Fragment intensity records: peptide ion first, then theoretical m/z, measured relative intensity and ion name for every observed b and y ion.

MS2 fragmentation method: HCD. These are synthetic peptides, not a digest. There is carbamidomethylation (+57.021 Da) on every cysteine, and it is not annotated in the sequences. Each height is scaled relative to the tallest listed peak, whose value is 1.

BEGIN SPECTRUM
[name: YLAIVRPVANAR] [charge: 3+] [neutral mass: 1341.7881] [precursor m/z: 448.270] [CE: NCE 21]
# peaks
277.155 ... 0.12 = b2+
348.192 ... 0.03 = b3+
441.767 ... 0.07 = y8++
498.309 ... 0.11 = y9++
533.828 ... 1.00 = y10++
590.370 ... 0.11 = y11++
END SPECTRUM

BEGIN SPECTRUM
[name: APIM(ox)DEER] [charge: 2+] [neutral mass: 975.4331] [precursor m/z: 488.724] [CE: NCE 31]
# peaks
169.097 ... 0.23 = b2+
175.119 ... 0.06 = y1+
282.181 ... 0.04 = b3+
304.162 ... 0.12 = y2+
404.679 ... 0.07 = y6++
433.204 ... 0.19 = y3+
453.205 ... 1.00 = y7++
548.231 ... 0.21 = y4+
695.266 ... 0.55 = y5+
808.351 ... 0.39 = y6+
905.403 ... 0.08 = y7+
END SPECTRUM

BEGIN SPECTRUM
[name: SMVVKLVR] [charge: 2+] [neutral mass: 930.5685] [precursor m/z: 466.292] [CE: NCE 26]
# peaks
175.119 ... 0.10 = y1+
219.080 ... 0.64 = b2+
258.187 ... 0.04 = y4++
274.187 ... 0.07 = y2+
307.721 ... 0.09 = y5++
318.148 ... 0.43 = b3+
357.255 ... 0.60 = y6++
387.271 ... 0.26 = y3+
417.217 ... 0.08 = b4+
422.775 ... 0.21 = y7++
515.366 ... 0.63 = y4+
614.435 ... 1.00 = y5+
658.396 ... 0.04 = b6+
713.503 ... 0.75 = y6+
757.464 ... 0.03 = b7+
844.544 ... 0.01 = y7+
END SPECTRUM

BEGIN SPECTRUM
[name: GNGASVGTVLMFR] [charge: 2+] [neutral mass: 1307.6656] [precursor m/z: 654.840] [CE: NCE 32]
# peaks
172.072 ... 0.08 = b2+
175.119 ... 0.10 = y1+
229.093 ... 0.16 = b3+
300.130 ... 0.05 = b4+
322.187 ... 0.06 = y2+
453.228 ... 0.11 = y3+
566.312 ... 0.12 = y4+
665.380 ... 0.10 = y5+
766.428 ... 0.12 = y6+
823.449 ... 1.00 = y7+
922.518 ... 0.31 = y8+
1009.550 ... 0.60 = y9+
1080.587 ... 0.05 = y10+
1137.609 ... 0.08 = y11+
END SPECTRUM

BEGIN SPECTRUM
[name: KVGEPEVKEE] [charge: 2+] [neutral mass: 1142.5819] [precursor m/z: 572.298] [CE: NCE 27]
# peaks
148.060 ... 0.11 = y1+
228.171 ... 0.30 = b2+
277.103 ... 0.23 = y2+
285.192 ... 0.03 = b3+
405.198 ... 0.41 = y3+
414.235 ... 0.56 = b4+
434.250 ... 0.06 = b8++
498.772 ... 1.00 = b9++
504.266 ... 0.24 = y4+
640.330 ... 0.27 = b6+
730.362 ... 0.94 = y6+
739.398 ... 0.59 = b7+
859.404 ... 0.06 = y7+
867.493 ... 0.62 = b8+
916.426 ... 0.70 = y8+
996.536 ... 0.03 = b9+
1015.494 ... 0.37 = y9+
END SPECTRUM

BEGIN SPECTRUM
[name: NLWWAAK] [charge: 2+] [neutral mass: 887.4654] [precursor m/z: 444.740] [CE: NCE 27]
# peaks
147.113 ... 0.11 = y1+
218.150 ... 0.11 = y2+
228.134 ... 0.20 = b2+
289.187 ... 0.22 = y3+
331.176 ... 0.02 = y5++
387.719 ... 0.04 = y6++
414.214 ... 0.05 = b3+
475.266 ... 0.47 = y4+
661.346 ... 1.00 = y5+
774.430 ... 0.07 = y6+
END SPECTRUM

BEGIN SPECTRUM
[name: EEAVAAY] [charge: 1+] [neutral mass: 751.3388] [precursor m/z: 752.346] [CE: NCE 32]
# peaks
182.081 ... 0.12 = y1+
253.118 ... 0.11 = y2+
259.092 ... 0.38 = b2+
324.155 ... 0.05 = y3+
330.130 ... 1.00 = b3+
423.224 ... 0.03 = y4+
429.198 ... 0.16 = b4+
500.235 ... 0.11 = b5+
571.272 ... 0.02 = b6+
END SPECTRUM

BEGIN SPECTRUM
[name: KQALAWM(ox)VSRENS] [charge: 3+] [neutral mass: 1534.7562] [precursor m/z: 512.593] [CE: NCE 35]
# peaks
106.050 ... 0.19 = y1+
220.093 ... 0.03 = y2+
257.161 ... 0.06 = b2+
328.198 ... 0.10 = b3+
346.172 ... 0.02 = y6++
349.703 ... 0.10 = b6++
419.690 ... 0.02 = y7++
423.221 ... 0.06 = b7++
441.282 ... 0.14 = b4+
505.237 ... 0.13 = y4+
512.319 ... 0.62 = b5+
592.269 ... 0.82 = y5+
658.843 ... 0.02 = b11++
691.337 ... 1.00 = y6+
698.398 ... 0.40 = b6+
838.372 ... 0.17 = y7+
845.434 ... 0.07 = b7+
END SPECTRUM

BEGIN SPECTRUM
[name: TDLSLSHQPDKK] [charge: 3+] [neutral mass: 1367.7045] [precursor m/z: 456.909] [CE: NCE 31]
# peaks
147.113 ... 0.34 = y1+
217.082 ... 0.84 = b2+
275.208 ... 0.69 = y2+
330.166 ... 0.06 = b3+
376.706 ... 0.13 = y6++
390.235 ... 0.03 = y3+
417.198 ... 0.03 = b4+
420.222 ... 0.28 = y7++
476.764 ... 0.30 = y8++
487.287 ... 0.48 = y4+
520.280 ... 1.00 = y9++
576.822 ... 0.97 = y10++
615.346 ... 0.09 = y5+
634.336 ... 0.50 = y11++
752.405 ... 0.15 = y6+
839.437 ... 0.30 = y7+
952.521 ... 0.09 = y8+
1039.553 ... 0.10 = y9+
END SPECTRUM

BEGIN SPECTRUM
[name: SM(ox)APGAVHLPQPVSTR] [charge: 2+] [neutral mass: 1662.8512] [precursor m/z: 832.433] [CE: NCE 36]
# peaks
175.119 ... 0.06 = y1+
235.075 ... 0.24 = b2+
276.167 ... 0.02 = y2+
306.112 ... 0.06 = b3+
363.199 ... 0.05 = y3+
517.791 ... 0.03 = y9++
531.223 ... 0.02 = b6+
559.320 ... 0.14 = y5+
630.292 ... 0.03 = b7+
679.881 ... 0.11 = y13++
687.378 ... 0.03 = y6+
715.399 ... 0.02 = y14++
784.431 ... 1.00 = y7+
880.435 ... 0.03 = b9+
897.515 ... 0.29 = y8+
1034.574 ... 0.32 = y9+
1133.643 ... 0.10 = y10+
1204.680 ... 0.03 = y11+
1261.701 ... 0.08 = y12+
1358.754 ... 0.16 = y13+
1429.791 ... 0.05 = y14+
END SPECTRUM

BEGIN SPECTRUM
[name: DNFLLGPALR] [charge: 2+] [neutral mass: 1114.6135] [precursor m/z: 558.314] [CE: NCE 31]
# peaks
175.119 ... 0.07 = y1+
230.077 ... 0.55 = b2+
288.203 ... 0.01 = y2+
377.146 ... 0.36 = b3+
456.293 ... 0.16 = y4+
490.230 ... 0.12 = b4+
513.314 ... 0.94 = y5+
603.314 ... 0.03 = b5+
626.398 ... 1.00 = y6+
739.482 ... 0.44 = y7+
886.551 ... 0.19 = y8+
END SPECTRUM

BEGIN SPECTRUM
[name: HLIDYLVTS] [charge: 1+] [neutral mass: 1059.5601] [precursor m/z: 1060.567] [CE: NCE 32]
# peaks
207.098 ... 0.02 = y2+
251.150 ... 1.00 = b2+
364.234 ... 0.41 = b3+
479.261 ... 0.70 = b4+
642.325 ... 0.95 = b5+
755.409 ... 0.84 = b6+
854.477 ... 0.46 = b7+
955.525 ... 0.08 = b8+
END SPECTRUM

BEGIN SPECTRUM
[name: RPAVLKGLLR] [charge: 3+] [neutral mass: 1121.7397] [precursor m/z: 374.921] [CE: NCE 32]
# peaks
175.119 ... 0.20 = y1+
254.161 ... 0.02 = b2+
288.203 ... 0.10 = y2+
293.705 ... 0.05 = y5++
325.198 ... 0.22 = b3+
350.247 ... 0.01 = y6++
361.737 ... 0.02 = b7++
401.287 ... 0.07 = y3+
424.267 ... 0.56 = b4+
458.309 ... 1.00 = y4+
483.827 ... 0.02 = y9++
537.351 ... 0.27 = b5+
586.404 ... 0.33 = y5+
665.446 ... 0.02 = b6+
699.488 ... 0.06 = y6+
END SPECTRUM